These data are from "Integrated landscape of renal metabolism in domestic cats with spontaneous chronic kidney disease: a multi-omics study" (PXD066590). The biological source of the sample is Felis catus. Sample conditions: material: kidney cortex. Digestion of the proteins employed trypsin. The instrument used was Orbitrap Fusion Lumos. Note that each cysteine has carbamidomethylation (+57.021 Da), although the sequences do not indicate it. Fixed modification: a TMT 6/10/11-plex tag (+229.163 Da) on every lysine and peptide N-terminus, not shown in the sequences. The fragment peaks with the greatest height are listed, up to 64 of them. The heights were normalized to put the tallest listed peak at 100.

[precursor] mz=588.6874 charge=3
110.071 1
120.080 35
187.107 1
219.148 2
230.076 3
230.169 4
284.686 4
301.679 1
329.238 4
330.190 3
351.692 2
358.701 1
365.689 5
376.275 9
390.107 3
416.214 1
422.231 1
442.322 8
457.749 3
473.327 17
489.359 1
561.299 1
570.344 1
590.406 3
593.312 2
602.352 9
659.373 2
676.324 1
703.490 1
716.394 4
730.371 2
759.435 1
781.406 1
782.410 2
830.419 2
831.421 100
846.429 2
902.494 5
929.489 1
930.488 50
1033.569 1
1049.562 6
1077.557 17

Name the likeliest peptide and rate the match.
EFSHIAFLTIK
Confidence in the match: 99%

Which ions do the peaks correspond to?
376.275 = y1, 489.359 = y2, 590.406 = y3, 703.490 = y4, 593.312 = b3, 730.371 = b4, 365.689 = b4^2+, 422.231 = b5^2+, 457.749 = b6^2+, 110.071 = imm(H), 120.080 = imm(F), 230.169 = intact tag

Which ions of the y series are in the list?
y1, y2, y3 and y4.

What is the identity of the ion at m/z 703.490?
m/z 703.490 represents y4, namely the last 4 residues (LTIK), charge 1+.

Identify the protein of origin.
Carboxypeptidase (CTSA, A0ABI8A238), residues 443 to 453.

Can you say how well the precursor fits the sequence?
The expected m/z is 588.6869, making the error +0.9 ppm.